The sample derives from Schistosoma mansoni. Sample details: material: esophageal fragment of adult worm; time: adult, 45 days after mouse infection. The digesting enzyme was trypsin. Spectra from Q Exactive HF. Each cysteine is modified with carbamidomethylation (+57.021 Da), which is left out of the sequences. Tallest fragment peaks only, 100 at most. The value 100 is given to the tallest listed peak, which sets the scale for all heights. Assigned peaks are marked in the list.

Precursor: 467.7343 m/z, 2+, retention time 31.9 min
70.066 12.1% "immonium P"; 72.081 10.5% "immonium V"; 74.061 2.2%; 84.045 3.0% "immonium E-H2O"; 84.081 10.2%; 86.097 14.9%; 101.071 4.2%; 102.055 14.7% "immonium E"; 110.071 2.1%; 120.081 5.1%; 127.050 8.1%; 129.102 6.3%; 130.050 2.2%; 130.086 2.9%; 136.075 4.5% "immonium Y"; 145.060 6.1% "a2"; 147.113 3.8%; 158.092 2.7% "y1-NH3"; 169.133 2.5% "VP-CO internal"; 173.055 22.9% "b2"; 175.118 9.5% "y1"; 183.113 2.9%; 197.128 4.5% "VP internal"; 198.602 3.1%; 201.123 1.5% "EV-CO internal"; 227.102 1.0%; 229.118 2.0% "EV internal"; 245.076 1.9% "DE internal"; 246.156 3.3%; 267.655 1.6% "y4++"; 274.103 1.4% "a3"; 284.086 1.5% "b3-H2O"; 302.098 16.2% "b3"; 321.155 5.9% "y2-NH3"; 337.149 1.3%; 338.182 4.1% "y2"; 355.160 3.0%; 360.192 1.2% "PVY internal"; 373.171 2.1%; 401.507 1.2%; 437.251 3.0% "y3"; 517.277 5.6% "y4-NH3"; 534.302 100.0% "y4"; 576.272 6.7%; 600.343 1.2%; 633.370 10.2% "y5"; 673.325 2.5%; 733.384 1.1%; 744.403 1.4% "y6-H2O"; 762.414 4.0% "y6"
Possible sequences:
* GDEVPVYR (0.99)
Modified residues: none
Formula: C41H63N11O14
Calculated monoisotopic mass: 933.4556 Da
Share of listed intensity explained: 74%
Bonds covered: 6 of 7
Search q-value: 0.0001